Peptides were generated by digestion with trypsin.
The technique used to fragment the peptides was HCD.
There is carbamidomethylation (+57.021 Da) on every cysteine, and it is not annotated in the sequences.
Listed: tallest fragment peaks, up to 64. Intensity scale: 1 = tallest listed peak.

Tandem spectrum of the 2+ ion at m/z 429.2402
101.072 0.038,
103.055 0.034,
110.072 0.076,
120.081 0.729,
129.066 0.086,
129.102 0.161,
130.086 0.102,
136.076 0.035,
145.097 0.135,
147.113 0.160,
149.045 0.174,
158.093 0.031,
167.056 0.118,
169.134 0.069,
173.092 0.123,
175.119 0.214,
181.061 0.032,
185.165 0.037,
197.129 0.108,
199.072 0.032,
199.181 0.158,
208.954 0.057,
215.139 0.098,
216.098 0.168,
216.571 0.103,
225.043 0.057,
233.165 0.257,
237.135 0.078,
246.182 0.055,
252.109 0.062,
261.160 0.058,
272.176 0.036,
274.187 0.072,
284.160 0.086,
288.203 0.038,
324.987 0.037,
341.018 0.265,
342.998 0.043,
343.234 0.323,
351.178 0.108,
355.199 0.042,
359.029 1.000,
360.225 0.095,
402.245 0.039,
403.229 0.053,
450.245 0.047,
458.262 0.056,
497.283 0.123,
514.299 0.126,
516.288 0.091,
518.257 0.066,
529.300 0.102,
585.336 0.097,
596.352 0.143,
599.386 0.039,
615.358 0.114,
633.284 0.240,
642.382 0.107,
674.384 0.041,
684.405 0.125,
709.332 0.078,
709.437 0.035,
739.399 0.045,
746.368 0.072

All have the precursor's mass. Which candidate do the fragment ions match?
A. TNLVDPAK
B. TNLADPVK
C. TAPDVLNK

Selected: B, TNLADPVK. Compare the matched b and y ions: 4 for A, 7 for B and 3 for C.

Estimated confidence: 99%
Peak labels: 129.102 y1-H2O; 130.086 y1-NH3; 147.113 y1; 199.072 b2-NH3; 216.098 b2; 246.182 y2; 343.234 y3; 458.262 y4; 529.300 y5; 642.382 y6; 739.399 y7-NH3